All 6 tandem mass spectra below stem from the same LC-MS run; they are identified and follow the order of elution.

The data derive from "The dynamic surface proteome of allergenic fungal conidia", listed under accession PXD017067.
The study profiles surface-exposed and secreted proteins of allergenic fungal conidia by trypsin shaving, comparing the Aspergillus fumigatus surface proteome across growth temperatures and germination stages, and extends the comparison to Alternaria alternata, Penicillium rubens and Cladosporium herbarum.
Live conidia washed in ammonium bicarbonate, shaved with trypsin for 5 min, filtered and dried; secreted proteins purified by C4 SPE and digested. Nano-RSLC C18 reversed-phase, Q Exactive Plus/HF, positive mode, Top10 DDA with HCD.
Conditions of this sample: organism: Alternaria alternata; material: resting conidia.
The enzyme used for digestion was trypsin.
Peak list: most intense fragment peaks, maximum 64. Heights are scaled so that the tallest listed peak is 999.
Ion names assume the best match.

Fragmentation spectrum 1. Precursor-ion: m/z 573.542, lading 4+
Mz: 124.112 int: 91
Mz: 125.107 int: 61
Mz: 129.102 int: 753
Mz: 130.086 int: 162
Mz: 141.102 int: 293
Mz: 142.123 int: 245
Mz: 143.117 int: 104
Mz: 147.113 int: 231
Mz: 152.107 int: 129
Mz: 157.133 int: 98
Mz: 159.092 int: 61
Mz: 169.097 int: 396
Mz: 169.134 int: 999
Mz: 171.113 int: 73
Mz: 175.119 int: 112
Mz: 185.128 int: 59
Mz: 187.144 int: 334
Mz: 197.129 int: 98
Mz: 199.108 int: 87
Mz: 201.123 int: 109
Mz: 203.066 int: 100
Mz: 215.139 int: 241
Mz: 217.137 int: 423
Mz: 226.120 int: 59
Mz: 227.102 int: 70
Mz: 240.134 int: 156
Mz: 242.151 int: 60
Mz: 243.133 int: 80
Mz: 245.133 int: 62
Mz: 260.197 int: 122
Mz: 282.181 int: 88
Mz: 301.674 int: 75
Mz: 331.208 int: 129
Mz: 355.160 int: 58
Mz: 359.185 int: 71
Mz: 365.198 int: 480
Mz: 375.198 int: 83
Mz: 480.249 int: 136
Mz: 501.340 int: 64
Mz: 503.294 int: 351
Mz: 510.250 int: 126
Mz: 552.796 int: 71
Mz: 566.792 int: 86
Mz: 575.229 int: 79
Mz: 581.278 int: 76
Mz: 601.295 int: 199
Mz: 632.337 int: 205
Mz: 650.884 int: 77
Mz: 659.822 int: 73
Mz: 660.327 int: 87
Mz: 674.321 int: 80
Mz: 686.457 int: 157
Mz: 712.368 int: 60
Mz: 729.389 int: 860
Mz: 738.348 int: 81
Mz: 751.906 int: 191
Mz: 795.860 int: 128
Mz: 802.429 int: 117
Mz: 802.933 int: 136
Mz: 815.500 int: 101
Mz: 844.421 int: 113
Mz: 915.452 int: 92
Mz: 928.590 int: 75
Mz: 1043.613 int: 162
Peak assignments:
m/z 147.113: y1
m/z 503.294: y4
m/z 632.337: y5
m/z 729.389: y6
m/z 365.198: y6^2
m/z 844.421: y7
m/z 915.452: y8
m/z 245.133: b2
m/z 129.102: y1-H2O
m/z 130.086: y1-NH3
m/z 712.368: y6-NH3
m/z 217.137: a2
m/z 282.181: internal PAL
Top hit: LMPALEKNHDNLADPEAREK
Conf.: 90%
PTMs: none
Matched intensity: 36%
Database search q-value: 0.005
Measured neutral mass: 2290.139 Da
Stretches of unproven order: L1-M2, P3-L12, A17-E19
Further peaks fit a co-eluting peptide: LTSDEKDLEGKQLLK [z=3] - b2 215.139, y2 260.197, y4 501.340, y6 686.457, y7 815.500, y9 1043.613

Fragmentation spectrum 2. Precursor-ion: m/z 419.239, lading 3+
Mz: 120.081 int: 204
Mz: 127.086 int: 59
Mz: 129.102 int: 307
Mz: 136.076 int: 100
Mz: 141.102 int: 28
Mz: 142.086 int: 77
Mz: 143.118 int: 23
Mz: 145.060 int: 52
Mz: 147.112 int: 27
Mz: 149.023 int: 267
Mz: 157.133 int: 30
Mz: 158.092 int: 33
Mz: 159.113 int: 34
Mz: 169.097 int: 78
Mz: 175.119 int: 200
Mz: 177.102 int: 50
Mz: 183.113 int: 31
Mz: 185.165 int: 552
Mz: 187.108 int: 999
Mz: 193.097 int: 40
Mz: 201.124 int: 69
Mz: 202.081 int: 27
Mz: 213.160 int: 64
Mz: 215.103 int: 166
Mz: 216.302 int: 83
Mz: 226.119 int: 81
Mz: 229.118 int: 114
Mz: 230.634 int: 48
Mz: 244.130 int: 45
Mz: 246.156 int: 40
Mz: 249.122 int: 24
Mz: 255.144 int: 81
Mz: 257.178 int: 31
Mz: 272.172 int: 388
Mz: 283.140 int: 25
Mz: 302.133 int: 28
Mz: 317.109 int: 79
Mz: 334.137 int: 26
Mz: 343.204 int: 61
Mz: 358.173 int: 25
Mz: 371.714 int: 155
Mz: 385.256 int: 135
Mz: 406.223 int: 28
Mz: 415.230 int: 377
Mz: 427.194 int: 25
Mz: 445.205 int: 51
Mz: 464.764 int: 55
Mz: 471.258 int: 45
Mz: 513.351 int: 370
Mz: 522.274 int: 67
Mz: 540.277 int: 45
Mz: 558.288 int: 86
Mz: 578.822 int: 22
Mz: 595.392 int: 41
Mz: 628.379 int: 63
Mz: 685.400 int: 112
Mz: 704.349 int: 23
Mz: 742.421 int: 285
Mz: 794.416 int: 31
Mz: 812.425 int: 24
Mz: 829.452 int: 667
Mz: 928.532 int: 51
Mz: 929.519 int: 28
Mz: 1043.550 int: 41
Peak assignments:
m/z 175.119: y1
m/z 246.156: y2
m/z 829.452: y8
m/z 415.230: y8^2
m/z 464.764: y9^2
m/z 1043.550: y10
m/z 522.274: y10^2
m/z 578.822: y11^2
m/z 213.160: b2
m/z 158.092: y1-NH3
m/z 812.425: y8-NH3
m/z 406.223: y8-H2O^2
m/z 185.165: a2
Top hit: VIDVLDQAGVAR
Conf.: 98%
PTMs: none
Matched intensity: 29%
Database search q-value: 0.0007
Measured neutral mass: 1254.695 Da
Stretches of unproven order: L5-V10

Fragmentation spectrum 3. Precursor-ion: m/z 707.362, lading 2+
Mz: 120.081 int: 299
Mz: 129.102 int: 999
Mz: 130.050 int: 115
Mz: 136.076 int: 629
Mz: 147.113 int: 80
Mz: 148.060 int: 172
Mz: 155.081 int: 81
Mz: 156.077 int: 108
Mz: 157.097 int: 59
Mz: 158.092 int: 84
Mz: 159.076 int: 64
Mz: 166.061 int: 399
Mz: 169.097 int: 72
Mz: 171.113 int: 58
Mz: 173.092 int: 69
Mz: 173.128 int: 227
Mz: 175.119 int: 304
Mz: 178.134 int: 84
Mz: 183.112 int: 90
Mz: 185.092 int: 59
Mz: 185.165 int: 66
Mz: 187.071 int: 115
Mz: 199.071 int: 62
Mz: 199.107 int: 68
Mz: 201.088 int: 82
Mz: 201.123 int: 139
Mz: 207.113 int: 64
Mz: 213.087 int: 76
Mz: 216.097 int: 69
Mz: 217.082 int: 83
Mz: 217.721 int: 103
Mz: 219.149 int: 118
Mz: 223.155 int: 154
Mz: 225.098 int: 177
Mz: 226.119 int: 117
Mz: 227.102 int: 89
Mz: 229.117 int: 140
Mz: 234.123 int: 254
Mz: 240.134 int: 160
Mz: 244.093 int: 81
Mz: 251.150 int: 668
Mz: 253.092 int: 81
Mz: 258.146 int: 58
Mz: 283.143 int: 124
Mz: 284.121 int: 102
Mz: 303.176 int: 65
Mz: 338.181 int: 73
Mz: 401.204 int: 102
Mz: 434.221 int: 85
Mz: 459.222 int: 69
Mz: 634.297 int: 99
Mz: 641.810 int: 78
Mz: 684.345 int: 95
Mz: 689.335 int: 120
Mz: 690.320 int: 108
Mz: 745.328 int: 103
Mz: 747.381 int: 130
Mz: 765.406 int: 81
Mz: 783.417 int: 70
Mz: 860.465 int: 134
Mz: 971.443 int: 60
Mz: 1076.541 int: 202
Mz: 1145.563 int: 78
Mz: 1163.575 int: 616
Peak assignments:
m/z 175.119: y1
m/z 434.221: y3
m/z 634.297: y5
m/z 747.381: y6
m/z 860.465: y7
m/z 1076.541: y9
m/z 1163.575: y10
m/z 251.150: b2
m/z 338.181: b3
m/z 158.092: y1-NH3
m/z 1145.563: y10-H2O
m/z 641.810: y11-H2O^2
m/z 223.155: a2
Top hit: IHSSELLAEQMR
Conf.: 99%
PTMs: none
Matched intensity: 28%
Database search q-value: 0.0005
Measured neutral mass: 1412.709 Da
Stretches of unproven order: I1-H2, S4-E5, A8-E9, Q10-M11

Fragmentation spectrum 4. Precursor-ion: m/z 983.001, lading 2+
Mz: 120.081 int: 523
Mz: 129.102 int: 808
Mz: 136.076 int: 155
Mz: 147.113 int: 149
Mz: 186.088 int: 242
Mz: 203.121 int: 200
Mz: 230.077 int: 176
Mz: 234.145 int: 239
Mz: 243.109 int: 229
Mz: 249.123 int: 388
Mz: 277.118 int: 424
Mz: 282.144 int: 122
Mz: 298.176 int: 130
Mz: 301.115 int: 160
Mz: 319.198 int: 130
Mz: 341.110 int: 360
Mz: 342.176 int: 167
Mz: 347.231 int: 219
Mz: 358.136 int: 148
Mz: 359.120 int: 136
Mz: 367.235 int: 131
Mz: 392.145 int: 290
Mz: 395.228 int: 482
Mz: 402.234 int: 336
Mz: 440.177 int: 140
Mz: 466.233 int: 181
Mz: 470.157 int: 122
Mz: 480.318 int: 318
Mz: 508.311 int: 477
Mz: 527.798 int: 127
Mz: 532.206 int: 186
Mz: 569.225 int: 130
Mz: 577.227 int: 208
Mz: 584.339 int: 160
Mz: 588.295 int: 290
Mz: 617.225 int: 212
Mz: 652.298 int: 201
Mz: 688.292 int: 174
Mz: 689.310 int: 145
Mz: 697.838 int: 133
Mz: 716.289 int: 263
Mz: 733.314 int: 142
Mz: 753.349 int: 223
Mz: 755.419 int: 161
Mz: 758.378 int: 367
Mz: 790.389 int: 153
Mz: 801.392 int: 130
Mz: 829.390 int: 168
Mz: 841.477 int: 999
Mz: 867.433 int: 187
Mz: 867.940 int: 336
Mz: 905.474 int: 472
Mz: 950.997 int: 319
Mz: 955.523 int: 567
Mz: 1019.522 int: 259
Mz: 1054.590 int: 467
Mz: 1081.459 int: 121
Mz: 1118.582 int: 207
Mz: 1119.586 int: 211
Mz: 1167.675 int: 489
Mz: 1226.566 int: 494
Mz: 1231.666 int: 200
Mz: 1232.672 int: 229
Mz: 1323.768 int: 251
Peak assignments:
m/z 147.113: y1
m/z 234.145: y2
m/z 347.231: y3
m/z 758.378: b7
m/z 753.349: b14^2
m/z 129.102: y1-H2O
m/z 1118.582: y10-H2O
m/z 136.076: immonium Y
m/z 1119.586: y10-H2O+i
Top hit: RAEASKDAANEYAQILSK
Conf.: 90%
PTMs: none
Matched intensity: 15%
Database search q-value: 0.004
Measured neutral mass: 1963.987 Da
Stretches of unproven order: R1-D7, A8-Q14

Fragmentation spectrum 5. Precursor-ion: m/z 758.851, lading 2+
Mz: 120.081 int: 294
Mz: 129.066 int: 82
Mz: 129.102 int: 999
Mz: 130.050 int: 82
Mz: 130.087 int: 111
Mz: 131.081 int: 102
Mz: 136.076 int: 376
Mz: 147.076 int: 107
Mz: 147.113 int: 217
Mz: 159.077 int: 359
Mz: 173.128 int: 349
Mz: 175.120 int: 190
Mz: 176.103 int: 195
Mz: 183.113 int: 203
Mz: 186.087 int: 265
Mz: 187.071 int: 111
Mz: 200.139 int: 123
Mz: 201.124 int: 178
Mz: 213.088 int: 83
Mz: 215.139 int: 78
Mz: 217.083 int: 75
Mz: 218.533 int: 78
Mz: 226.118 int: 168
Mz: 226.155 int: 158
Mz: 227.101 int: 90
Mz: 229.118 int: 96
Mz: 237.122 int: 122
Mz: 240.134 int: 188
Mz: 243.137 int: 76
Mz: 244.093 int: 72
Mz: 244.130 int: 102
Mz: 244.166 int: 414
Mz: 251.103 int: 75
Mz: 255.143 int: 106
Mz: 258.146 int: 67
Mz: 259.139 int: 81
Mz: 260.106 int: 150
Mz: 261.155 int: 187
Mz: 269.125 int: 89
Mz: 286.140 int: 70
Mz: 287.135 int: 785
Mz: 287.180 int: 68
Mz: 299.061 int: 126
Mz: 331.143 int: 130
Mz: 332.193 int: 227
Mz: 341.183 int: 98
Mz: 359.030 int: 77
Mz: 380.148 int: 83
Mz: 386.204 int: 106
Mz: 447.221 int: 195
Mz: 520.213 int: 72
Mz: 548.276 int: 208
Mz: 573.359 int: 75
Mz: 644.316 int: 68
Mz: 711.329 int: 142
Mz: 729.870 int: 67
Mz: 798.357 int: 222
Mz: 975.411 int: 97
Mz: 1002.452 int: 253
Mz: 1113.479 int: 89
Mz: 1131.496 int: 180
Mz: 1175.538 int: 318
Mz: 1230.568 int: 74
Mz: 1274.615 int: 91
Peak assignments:
m/z 147.113: y1
m/z 261.155: y2
m/z 332.193: y3
m/z 447.221: y4
m/z 711.329: y6
m/z 798.357: y7
m/z 1002.452: y9
m/z 1131.496: y10
m/z 1230.568: y11
m/z 159.077: b2
m/z 287.135: b3
m/z 386.204: b4
m/z 129.102: y1-H2O
m/z 130.087: y1-NH3
m/z 244.130: y2-NH3
m/z 1113.479: y10-H2O
m/z 269.125: b3-H2O
m/z 131.081: a2
m/z 259.139: a3
m/z 186.087: internal GQ
m/z 187.071: internal EG
m/z 201.124: internal VE-CO
m/z 217.083: internal TD
m/z 229.118: internal VE
m/z 251.103: internal SY
m/z 286.140: internal VEG
m/z 380.148: internal YTD
m/z 120.081: immonium F
m/z 136.076: immonium Y
Top hit: TGQVEGFSYTDANK
Conf.: 99%
PTMs: none
Matched intensity: 57%
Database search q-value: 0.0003
Measured neutral mass: 1515.687 Da
Stretches of unproven order: T1-G2, G6-F7, Y9-T10

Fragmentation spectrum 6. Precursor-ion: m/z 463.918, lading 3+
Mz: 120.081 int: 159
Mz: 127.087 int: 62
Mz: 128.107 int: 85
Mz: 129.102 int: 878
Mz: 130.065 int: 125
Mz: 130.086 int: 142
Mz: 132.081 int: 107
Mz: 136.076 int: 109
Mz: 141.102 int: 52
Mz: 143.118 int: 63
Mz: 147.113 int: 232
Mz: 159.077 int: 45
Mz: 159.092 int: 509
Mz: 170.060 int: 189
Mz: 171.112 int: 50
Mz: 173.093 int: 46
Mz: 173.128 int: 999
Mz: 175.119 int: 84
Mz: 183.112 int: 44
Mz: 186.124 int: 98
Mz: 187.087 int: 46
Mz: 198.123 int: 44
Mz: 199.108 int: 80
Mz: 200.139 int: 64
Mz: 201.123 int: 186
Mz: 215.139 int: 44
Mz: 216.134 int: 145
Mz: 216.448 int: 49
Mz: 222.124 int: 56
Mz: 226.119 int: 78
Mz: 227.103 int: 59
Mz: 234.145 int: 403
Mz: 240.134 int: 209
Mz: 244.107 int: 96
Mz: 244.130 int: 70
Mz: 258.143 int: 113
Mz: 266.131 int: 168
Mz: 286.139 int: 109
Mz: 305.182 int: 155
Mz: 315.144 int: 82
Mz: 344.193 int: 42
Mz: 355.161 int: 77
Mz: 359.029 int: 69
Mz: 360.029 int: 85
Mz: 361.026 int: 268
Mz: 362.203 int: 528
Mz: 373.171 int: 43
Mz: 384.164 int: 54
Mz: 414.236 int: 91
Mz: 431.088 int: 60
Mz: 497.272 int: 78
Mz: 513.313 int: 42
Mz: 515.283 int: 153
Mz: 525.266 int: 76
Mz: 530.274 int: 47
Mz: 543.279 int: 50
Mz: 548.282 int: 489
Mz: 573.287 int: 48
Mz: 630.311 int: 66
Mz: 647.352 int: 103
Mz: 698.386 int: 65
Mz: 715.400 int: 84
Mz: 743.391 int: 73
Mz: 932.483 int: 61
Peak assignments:
m/z 147.113: y1
m/z 234.145: y2
m/z 305.182: y3
m/z 362.203: y4
m/z 548.282: y5
m/z 647.352: y6
m/z 932.483: y9
m/z 201.123: b2
m/z 573.287: b5
m/z 630.311: b6
m/z 743.391: b7
m/z 543.279: b10^2
m/z 129.102: y1-H2O
m/z 130.086: y1-NH3
m/z 216.134: y2-H2O
m/z 344.193: y4-H2O
m/z 173.093: y4-NH3^2
m/z 530.274: y5-H2O
m/z 266.131: y5-NH3^2
m/z 183.112: b2-H2O
m/z 173.128: a2
m/z 715.400: a7
m/z 143.118: internal GL-CO
m/z 159.077: internal AS
m/z 171.112: internal GL
m/z 240.134: internal EK-H2O
m/z 244.107: internal WG
m/z 244.130: internal KD
m/z 258.143: internal EK
m/z 286.139: internal DGL
m/z 315.144: internal WGA
m/z 355.161: internal EKD-H2O
m/z 373.171: internal EKD
m/z 414.236: internal KDGL
m/z 159.092: immonium W
Top hit: SIEKDGLVWGASK
Conf.: 99%
PTMs: none
Matched intensity: 72%
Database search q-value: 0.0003
Measured neutral mass: 1388.732 Da
Stretches of unproven order: S1-I2, E3-K4